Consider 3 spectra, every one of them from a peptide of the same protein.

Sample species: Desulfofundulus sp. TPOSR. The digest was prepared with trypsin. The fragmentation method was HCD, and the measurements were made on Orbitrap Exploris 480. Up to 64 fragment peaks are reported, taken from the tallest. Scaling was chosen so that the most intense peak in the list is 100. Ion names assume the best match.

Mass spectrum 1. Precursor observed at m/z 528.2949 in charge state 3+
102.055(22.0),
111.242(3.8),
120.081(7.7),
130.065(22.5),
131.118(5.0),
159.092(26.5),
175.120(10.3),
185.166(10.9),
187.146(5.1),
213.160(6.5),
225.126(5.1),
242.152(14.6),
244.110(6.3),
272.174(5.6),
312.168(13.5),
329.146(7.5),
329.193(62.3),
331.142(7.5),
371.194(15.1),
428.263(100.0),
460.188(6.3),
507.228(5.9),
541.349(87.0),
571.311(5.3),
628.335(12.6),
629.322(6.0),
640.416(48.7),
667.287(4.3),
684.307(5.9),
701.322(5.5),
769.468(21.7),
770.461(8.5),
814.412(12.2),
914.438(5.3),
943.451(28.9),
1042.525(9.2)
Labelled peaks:
y1	175.12
y2	272.17
y3	329.19
y4	428.26
y5	541.35
y6	640.42
b2	242.15
b3	371.19
b5	571.31
b6	628.34
b7	814.41
b8	943.45
b9	1042.53
y3-NH3	312.17
b2-NH3	225.13
int(VL-CO)	185.17
int(VL)	213.16
int(GW)	244.11
int(SGW)	331.14
int(SGWE)	460.19
imm E	102.06
imm W	159.09
Assignment: LQELSGWEVLVGPR [very high]

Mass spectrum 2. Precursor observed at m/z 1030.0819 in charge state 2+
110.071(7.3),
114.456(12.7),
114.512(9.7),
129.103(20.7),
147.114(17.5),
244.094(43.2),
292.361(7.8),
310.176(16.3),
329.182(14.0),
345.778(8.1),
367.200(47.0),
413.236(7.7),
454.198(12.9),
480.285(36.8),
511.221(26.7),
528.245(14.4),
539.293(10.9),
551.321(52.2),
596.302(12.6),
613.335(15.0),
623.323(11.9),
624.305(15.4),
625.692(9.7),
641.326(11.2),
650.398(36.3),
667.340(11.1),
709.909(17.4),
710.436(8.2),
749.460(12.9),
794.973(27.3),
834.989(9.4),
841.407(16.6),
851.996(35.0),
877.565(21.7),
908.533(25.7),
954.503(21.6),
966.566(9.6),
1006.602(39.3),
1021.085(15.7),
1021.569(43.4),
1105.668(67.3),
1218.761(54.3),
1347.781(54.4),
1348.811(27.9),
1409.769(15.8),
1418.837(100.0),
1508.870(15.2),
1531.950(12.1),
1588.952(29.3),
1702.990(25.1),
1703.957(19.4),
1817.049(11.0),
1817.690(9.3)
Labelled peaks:
y1	147.11
y2	310.18
y3	367.20
y4	480.29
y5	551.32
y6	650.40
y7	749.46
y8	877.57
y9	1006.60
y10	1105.67
y11	1218.76
y12	1347.78
y13	1418.84
y13(2+)	709.91
y15	1588.95
y15(2+)	794.97
y16	1702.99
y16(2+)	852.00
y17(2+)	908.53
b3	244.09
b6	528.25
b7	641.33
b9	841.41
b10	954.50
b14	1409.77
b15	1508.87
y1-H2O	129.10
b5-NH3	454.20
b6-NH3	511.22
b7-H2O	623.32
b7-NH3	624.31
a7	613.34
parent-H2O(2+)	1021.09
parent-NH3(2+)	1021.57
Assignment: GADLNGLAELVEKVVALGYK [very high]

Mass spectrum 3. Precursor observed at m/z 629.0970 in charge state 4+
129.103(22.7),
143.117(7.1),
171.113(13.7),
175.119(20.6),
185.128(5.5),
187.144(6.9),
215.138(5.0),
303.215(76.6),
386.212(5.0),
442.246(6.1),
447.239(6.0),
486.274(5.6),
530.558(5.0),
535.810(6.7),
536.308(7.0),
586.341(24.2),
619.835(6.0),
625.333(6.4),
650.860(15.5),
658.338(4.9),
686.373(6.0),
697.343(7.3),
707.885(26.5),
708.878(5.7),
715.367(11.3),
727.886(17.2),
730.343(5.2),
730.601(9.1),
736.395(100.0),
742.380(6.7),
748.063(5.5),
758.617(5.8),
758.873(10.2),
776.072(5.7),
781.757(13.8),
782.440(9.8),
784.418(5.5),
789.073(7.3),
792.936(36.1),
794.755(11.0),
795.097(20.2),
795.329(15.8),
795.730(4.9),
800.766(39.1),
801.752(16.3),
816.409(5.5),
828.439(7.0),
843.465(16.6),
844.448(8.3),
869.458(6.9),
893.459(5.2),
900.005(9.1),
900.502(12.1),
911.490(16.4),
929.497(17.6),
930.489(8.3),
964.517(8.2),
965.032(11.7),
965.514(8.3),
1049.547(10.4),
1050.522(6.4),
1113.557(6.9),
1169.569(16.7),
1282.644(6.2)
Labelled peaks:
y1	175.12
y2	303.22
y7(2+)	486.27
y8(2+)	535.81
y9(2+)	586.34
y10(2+)	650.86
y11(2+)	707.89
y12(2+)	736.40
y13(2+)	792.94
y14(2+)	843.47
y15(2+)	900.01
y16(2+)	964.52
y19(3+)	748.06
y20(3+)	781.76
y21(3+)	800.77
b2	171.11
b7	715.37
b8	828.44
b9	929.50
y12-NH3(2+)	727.89
y13-NH3(2+)	784.42
b7-H2O	697.34
b9-H2O	911.49
b17-NH3(2+)	893.46
a2	143.12
int(LT-CO)	187.14
int(LT)	215.14
y8(2+) isotope	536.31
y15(2+) isotope	900.50
Assignment: IGTGEKELTLGNETVLFRHDKR [very high]

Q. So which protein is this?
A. CO-methylating acetyl-CoA synthase corrinoid iron-sulfur protein large subunit (SAMN02745219_00979, A0A1M6DNA6, Desulfofundulus thermosubterraneus).

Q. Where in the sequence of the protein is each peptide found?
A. IGTGEKELTLGNETVLFRHDKR (66-87), GADLNGLAELVEKVVALGYK (208-227), LQELSGWEVLVGPR (417-430).

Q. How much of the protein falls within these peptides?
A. 56 of 445 residues; coverage 13%.